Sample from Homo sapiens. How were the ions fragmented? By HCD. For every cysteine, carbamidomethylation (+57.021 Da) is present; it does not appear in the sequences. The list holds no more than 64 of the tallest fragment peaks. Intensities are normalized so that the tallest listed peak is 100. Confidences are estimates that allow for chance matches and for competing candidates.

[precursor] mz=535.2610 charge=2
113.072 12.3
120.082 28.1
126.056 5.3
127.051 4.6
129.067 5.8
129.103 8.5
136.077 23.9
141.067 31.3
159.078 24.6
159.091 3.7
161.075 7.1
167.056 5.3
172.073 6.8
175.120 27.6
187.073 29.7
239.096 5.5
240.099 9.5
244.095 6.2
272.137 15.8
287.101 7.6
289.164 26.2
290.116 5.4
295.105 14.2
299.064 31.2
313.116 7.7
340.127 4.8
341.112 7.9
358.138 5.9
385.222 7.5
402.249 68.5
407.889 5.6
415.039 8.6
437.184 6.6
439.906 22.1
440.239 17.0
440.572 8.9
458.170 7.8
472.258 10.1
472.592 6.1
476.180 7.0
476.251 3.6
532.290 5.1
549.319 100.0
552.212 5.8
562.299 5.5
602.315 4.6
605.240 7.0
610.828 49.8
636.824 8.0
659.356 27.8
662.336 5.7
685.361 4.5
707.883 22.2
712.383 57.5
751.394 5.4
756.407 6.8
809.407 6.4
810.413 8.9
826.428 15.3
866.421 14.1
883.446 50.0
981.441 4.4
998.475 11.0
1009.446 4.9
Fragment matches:
mz,ion
175.12,y1 +R
289.16,y2 +N
402.25,y3 +L
549.32,y4 +F
712.38,y5 +Y
826.43,y6 +N
883.45,y7 +G
998.48,y8 +D
187.07,b2 +AD
244.10,b3 +G
358.14,b4 +N
272.14,y2-NH3
385.22,y3-NH3
532.29,y4-NH3
809.41,y6-NH3
866.42,y7-NH3
981.44,y8-NH3
340.13,b4-H2O
341.11,b4-NH3
159.08,a2
172.07,internal GN
287.10,internal DGN
120.08,imm(F)
136.08,imm(Y)
Candidate sequences:
* ADGNYFLNR	0.99
Chemical formula: C47H68N14O15 | Precursor error: +8.0 ppm | Explained intensity: 56% | Backbone bonds with an ion: 8 of 8 | From protein: CD2 antigen cytoplasmic tail-binding protein 2 (CD2BP2, O95400) | Protein positions: 103-111 | Measured neutral mass: 1068.507 Da | Stretches of unproven order: none